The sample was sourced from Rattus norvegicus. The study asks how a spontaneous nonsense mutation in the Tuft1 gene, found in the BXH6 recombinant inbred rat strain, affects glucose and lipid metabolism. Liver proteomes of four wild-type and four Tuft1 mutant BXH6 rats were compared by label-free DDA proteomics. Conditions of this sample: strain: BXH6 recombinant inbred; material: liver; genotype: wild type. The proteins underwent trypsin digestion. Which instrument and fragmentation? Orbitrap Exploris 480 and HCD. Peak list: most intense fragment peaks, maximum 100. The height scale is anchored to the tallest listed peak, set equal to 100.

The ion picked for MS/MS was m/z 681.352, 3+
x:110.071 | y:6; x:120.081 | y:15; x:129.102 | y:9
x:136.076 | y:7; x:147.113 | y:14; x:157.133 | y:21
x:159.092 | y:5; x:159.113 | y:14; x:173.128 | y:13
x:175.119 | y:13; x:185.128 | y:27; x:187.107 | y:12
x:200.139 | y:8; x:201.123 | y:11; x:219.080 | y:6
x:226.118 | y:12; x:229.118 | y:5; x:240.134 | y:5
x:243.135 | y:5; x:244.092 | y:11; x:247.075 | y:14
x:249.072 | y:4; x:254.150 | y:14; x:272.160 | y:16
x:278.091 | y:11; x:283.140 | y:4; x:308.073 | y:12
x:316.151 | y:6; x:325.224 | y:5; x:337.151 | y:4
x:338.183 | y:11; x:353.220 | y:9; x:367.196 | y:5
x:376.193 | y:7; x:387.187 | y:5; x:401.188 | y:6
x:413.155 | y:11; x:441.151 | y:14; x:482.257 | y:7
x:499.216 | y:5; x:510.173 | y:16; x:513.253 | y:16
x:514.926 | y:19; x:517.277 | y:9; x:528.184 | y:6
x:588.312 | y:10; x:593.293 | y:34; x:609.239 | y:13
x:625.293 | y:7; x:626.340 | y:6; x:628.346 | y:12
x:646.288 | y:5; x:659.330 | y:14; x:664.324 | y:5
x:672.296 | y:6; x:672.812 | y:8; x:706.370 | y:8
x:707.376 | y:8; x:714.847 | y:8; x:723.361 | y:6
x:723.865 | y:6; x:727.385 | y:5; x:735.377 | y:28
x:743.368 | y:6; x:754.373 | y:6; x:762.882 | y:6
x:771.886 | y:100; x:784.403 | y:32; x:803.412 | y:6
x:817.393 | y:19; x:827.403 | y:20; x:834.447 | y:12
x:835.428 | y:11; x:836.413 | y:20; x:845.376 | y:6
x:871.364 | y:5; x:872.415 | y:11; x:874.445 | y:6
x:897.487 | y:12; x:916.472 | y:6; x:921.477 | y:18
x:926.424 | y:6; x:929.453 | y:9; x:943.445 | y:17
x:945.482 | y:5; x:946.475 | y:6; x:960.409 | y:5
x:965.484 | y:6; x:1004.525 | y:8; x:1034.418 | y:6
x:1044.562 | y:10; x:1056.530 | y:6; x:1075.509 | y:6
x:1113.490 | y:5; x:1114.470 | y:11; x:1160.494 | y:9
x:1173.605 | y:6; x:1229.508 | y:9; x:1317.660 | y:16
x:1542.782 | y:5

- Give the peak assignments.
  imm. H: 110.071
imm. F: 120.081
a(2): 157.133
y(1): 175.119
b(2): 185.128
b(3)-H2O: 254.150
b(3): 272.160
internal-PQG: 283.140
internal-SVE: 316.151
b(4)-H2O: 353.220
y(3): 376.193
internal-ASVE: 387.187
b(5)-H2O: 482.257
internal-PQGSE: 499.216
y(4): 513.253
y(5): 626.340
y(12)++: 659.330
b(7)-H2O: 707.376
y(13)-NH3++: 714.847
y(13)++: 723.361
y(13)++ M+1: 723.865
y(6): 727.385
y(14)-H2O++: 762.882
y(14)++: 771.886
y(7): 784.403
y(15)-H2O++: 827.403
y(15)++: 836.413
y(8): 897.487
y(17)++: 929.453
y(9): 1044.562
y(10): 1173.605
y(12): 1317.660
y(14): 1542.782

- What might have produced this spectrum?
  LASVEPQGSEFLGTIHNSR [firm]
Probable co-eluting peptide: SC[Methylthio]ALAEDPQDLR (2+, m/z 682.31): b(3) 308.073, y(6) 743.368, y(7) 872.415, y(8) 943.445, y(9) 1056.530